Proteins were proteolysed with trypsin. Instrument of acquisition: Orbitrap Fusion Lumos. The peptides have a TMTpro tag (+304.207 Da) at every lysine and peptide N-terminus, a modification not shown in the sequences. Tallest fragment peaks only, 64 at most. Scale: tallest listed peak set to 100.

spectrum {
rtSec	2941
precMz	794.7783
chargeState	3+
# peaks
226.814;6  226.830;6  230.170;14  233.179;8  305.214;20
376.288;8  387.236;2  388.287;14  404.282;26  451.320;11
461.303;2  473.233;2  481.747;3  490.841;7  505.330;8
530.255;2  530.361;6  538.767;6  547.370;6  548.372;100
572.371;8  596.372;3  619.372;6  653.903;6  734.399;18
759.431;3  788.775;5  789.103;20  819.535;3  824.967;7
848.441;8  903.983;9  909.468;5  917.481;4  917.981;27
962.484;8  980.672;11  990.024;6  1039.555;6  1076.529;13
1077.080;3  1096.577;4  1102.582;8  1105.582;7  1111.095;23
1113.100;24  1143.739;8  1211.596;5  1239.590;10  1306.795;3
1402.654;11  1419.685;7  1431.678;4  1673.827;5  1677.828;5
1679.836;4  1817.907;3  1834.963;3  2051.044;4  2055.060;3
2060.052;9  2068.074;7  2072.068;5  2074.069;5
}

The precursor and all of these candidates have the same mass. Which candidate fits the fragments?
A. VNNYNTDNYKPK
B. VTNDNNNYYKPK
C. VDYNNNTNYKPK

B fits best.

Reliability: confident
Annotation:
451.320	y1
548.372	y2
980.672	y3
490.841	y3^2+
1143.739	y4
572.371	y4^2+
1306.795	y5
653.903	y5^2+
824.967	y8^2+
990.024	y11^2+
404.282	b1
505.330	b2
619.372	b3
734.399	b4
848.441	b5
962.484	b6
1076.529	b7
1239.590	b8
1402.654	b9
1834.963	b10
917.981	b10^2+
530.361	y2-H2O
759.431	y7-NH3^2+
909.468	b10-NH3^2+
376.288	a1
1211.596	a8
788.775	parent-H2O^3+
789.103	parent-NH3^3+
596.372	int. YK
305.214	intact tag